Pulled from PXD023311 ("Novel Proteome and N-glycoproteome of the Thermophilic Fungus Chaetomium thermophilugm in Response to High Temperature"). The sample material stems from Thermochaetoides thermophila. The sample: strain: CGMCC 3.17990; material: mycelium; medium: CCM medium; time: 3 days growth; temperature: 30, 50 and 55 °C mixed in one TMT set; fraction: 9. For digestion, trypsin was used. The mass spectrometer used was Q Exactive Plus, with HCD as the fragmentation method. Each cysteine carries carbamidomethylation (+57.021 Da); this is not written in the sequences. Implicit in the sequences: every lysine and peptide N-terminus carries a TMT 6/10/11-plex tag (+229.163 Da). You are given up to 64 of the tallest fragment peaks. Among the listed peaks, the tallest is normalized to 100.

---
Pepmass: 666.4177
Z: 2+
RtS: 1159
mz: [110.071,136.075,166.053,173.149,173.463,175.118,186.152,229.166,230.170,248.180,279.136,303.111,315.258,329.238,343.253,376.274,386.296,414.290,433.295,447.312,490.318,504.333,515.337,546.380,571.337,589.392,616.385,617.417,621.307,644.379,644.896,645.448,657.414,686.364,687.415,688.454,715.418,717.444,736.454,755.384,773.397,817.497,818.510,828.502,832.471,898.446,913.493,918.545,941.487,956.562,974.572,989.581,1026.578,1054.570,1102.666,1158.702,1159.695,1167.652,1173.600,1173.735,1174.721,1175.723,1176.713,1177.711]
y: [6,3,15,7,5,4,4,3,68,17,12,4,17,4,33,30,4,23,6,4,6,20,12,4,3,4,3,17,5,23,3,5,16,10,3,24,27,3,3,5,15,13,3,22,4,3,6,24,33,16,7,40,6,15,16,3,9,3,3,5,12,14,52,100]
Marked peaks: y1 at 376.27; y2 at 504.33; y3 at 617.42; y4 at 688.45; y5 at 817.50; y6 at 918.55; y7 at 989.58; b1 at 343.25; b2 at 414.29; b3 at 515.34; b4 at 644.38; b5 at 715.42; b6 at 828.50; b7 at 956.56; a1 at 315.26; a2 at 386.30; a4 at 616.39; prec-H2O²⁺ at 657.41; cleaved tag at 230.17
Proposed sequence: LATEALQK
How sure: very strong, 99%
Other contenders: none in contention
Modifications: only the fixed ones
Mass error: -1.3 ppm
Explained intensity: 49%
Cleavages seen: 7 of 7
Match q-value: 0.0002
Source protein: Dioxygenase-like protein (CTHT_0012010, G0S117)
Location: 307-314
Species: Chaetomium thermophilum
Precursor neutral mass: 1330.821 Da